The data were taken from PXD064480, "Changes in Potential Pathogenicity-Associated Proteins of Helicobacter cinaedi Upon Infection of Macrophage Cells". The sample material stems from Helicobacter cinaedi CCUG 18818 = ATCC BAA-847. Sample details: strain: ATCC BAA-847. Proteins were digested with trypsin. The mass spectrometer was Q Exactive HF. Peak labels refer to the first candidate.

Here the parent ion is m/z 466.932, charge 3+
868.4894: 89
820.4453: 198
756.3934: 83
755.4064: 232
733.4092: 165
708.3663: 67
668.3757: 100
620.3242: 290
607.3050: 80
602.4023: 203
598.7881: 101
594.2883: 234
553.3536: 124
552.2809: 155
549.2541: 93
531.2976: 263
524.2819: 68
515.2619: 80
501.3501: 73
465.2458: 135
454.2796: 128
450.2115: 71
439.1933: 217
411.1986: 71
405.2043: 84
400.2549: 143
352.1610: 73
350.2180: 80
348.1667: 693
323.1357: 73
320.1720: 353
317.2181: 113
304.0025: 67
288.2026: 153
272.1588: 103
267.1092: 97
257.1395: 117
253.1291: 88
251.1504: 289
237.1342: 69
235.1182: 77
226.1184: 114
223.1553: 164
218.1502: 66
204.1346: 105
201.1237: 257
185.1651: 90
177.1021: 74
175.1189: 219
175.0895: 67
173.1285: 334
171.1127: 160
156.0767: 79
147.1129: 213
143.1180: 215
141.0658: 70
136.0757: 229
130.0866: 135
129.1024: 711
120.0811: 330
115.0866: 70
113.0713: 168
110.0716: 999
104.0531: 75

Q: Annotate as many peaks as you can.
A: {"y1": 147.1129, "y2": 204.1346, "y3": 317.2181, "y4": 454.2796, "y5": 553.3536, "y6": 668.3757, "y7": 755.4064, "y8": 868.4894, "b4": 400.2549, "b5": 531.2976, "y1-H2O": 129.1024, "y1-NH3": 130.0866, "internal SIA": 272.1588, "internal VHI": 350.2180, "internal DVH": 352.1610, "internal SDVH": 439.1933, "internal DVHI": 465.2458, "imm. M": 104.0531, "imm. H": 110.0716}

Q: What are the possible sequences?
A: KSIAMISDVHIGK
Confidence: near certain, 99%

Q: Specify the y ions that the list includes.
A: y1, y2, y3, y4, y5, y6, y7 and y8.